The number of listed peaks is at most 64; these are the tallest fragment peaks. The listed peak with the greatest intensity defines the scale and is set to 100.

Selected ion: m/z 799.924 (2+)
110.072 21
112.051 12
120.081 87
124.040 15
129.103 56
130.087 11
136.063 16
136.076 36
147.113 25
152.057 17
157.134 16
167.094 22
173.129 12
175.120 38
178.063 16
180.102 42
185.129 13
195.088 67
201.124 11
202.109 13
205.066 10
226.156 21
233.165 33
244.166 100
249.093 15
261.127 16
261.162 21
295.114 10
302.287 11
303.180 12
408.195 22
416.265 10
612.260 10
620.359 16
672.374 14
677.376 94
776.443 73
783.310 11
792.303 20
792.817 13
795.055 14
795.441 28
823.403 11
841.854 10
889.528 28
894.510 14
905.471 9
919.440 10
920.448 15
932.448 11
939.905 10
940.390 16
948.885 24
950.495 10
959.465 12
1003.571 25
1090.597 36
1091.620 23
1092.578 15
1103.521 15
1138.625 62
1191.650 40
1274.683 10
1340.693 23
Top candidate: LFM(ox)TSNLVGGFIQR (99%)
Calculated monoisotopic mass: 1597.8286 Da | Intensity explained: 36% | Protein match: Eukaryotic elongation factor-1 B gamma (EEF1Bgamma, D7G6C4) | Taxon: Ectocarpus siliculosus
Matched peaks: 120.081 = imm(F), 175.120 = y1, 233.165 = a2, 261.162 = b2, 303.180 = y2, 408.195 = b3, 416.265 = y3, 620.359 = y5, 677.376 = y6, 776.443 = y7, 823.403 = b7, 889.528 = y8, 1003.571 = y9, 1090.597 = y10, 1191.650 = y11, 1274.683 = y12-CH4SO
Likely co-fragmented peptide: IM(ox)SDPFVGTLTFTR (2+, m/z 800.91): 261.127 = b2, 795.441 = y7, 894.510 = y8, 1138.625 = y10, 1340.693 = y12

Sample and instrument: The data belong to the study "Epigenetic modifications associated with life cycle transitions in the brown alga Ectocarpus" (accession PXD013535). The sample was prepared from Ectocarpus siliculosus. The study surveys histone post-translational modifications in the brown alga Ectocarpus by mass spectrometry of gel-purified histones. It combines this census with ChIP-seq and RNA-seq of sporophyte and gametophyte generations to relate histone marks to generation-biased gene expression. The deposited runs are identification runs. The sample: strain: Ec32; material: histones from isolated nuclei; extract: acid-extracted histones, SDS-PAGE gel band, protease digest. Enzyme used for proteolysis: trypsin. Note that the data were acquired on Q Exactive HF-X with HCD fragmentation.